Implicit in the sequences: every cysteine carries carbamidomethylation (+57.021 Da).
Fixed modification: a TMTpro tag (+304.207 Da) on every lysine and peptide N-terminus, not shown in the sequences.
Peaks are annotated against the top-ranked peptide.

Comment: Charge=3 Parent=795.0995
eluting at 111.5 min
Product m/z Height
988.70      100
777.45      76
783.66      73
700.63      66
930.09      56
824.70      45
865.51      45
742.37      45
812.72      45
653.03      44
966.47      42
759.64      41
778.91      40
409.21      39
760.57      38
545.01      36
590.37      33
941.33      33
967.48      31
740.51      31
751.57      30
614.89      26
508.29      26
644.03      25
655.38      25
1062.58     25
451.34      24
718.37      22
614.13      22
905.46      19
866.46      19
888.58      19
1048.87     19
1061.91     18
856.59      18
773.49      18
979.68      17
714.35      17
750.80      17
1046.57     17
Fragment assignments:
590.37: y5+
718.37: y6+
865.51: y7+
966.47: y8+
653.03: b9++
941.33: b14++
1048.87: b16++
1062.58: y9-NH3+
644.03: b9-H2O++
700.63: b10-H2O++
824.70: b12-H2O++
888.58: b13-H2O++
866.46: y7+ 13C
967.48: y8+ 13C
Assignment: LSLQDQVDTLTFQSQSLR
Probability: 0.60
Not ruled out: anything else, probability 0.40
Observed mass: 2382.277 Da

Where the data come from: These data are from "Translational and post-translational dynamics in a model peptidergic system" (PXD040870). The analysed material came from Rattus norvegicus. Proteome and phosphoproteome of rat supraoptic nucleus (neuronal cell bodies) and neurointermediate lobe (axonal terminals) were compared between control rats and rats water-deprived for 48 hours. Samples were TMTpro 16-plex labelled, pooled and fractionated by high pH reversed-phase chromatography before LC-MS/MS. Sample details: strain: Sprague Dawley; material: supraoptic nucleus (neuronal cell bodies); group: treatments mixed within TMT plex: control and 48 h water deprivation; fraction: 13. Cleaved with trypsin. The spectra come from Orbitrap Fusion Lumos, and fragmentation was by CID. Fragment tolerance: 0.5 m/z.